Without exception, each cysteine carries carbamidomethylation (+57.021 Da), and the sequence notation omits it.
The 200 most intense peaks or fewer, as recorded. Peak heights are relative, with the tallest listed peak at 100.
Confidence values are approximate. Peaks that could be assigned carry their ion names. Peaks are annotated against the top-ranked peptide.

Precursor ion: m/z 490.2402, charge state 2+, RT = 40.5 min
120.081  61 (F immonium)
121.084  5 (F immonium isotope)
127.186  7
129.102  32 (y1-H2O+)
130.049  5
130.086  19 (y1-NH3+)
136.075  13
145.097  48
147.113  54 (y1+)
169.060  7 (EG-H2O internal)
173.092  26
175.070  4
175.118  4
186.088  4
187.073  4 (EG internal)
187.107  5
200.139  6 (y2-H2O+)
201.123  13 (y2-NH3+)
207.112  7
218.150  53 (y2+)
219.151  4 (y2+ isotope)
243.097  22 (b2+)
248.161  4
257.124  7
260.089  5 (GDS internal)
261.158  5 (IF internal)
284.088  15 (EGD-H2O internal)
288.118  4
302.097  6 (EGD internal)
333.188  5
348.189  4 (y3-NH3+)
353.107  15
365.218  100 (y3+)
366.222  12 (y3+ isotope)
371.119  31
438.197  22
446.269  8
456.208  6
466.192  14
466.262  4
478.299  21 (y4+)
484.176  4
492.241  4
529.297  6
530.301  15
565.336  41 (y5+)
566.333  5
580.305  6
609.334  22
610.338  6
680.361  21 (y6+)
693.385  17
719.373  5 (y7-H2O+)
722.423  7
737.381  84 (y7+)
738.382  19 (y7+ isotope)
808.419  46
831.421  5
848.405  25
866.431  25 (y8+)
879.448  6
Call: [+42.0106]-AEGDSIFAK
How sure: confident
Next best: -
PTMs: acetylation on the N-terminus | Calculated monoisotopic mass: 978.4658 Da | Precursor mass error: +0.0 ppm | Cleavages seen: 8 of 8 | Measured neutral mass: 978.466 Da
Looks chimeric with: TADLNFATK, 2+, precursor 490.76. Ions: b2+ 173.092, y2+ 248.161, b3+ 288.118, y4+ 466.262, y5+ 580.305, y7+ 808.419

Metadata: The sample was digested using trypsin. Fragmentation was done with HCD.